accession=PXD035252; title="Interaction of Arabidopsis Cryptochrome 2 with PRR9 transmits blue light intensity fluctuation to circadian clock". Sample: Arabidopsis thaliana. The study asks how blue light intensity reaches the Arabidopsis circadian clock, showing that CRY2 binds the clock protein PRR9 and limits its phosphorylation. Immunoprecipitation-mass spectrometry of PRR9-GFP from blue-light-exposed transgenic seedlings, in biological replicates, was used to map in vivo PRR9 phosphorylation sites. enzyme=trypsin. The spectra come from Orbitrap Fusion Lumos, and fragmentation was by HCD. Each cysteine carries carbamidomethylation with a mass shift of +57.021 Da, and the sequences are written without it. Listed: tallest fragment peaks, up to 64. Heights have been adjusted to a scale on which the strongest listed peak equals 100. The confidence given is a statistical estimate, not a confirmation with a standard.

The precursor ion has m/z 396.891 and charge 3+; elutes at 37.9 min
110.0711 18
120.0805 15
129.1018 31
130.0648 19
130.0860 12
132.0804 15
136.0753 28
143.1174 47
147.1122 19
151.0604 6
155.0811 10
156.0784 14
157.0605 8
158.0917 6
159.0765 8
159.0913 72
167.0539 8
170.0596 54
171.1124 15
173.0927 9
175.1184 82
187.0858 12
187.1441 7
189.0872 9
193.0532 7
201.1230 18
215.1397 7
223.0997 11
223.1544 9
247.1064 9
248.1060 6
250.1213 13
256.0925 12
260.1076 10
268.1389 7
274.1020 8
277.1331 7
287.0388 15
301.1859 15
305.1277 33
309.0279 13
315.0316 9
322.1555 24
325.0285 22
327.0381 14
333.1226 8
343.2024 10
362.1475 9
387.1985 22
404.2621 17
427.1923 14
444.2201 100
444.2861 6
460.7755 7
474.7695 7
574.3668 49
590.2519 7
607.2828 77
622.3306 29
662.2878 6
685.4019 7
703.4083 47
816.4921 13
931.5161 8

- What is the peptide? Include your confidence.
  1) VASDIEGITKR (0.99)

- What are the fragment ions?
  {"a2": 143.1174, "y1-NH3": 158.0917, "b2": 171.1124, "y1": 175.1184, "internal ASD-H2O": 256.0925, "internal ASD": 274.1020, "y6-H2O^2": 343.2024, "y3": 404.2621, "y5": 574.3668, "y6-H2O": 685.4019, "y6": 703.4083, "y7": 816.4921, "y8": 931.5161}

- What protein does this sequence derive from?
  Disease resistance protein RPH8A (RPH8A, P59584), residues 108 to 118 (not unique: other genes encoding it, 29).

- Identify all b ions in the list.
  b2.

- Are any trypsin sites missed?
  Yes, 1: after K10.

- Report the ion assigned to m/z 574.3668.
  m/z 574.3668 is due to y5, that is, the last 5 residues (GITKR), charge 1+.